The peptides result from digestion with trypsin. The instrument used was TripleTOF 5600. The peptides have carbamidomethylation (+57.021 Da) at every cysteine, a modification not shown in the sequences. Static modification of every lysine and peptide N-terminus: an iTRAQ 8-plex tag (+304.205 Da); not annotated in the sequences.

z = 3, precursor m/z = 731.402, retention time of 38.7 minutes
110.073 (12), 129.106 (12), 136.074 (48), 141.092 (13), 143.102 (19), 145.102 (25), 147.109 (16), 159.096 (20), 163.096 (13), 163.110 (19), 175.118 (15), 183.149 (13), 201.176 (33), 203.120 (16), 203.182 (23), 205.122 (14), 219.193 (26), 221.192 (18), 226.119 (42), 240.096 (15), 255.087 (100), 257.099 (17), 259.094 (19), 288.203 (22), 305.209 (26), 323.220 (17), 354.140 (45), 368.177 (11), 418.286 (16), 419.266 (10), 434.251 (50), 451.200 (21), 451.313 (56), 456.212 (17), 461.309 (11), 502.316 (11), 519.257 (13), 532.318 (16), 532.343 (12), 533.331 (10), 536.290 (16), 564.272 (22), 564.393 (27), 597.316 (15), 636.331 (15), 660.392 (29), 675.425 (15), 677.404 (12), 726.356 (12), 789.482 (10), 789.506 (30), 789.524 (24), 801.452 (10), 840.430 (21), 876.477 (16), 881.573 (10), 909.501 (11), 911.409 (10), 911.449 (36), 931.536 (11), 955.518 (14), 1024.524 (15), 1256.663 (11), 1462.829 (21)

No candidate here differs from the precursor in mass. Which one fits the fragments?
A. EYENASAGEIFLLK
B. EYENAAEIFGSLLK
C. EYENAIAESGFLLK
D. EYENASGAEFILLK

C, EYENAIAESGFLLK.

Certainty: 0.99
Fragment assignments: y1 at 451.313 | y2 at 564.393 | y5 at 881.573 | b1 at 434.251 | b2 at 597.316 | b3 at 726.356 | b5 at 911.449 | b6 at 1024.524 | Y immonium at 136.074 | cleaved tag at 305.209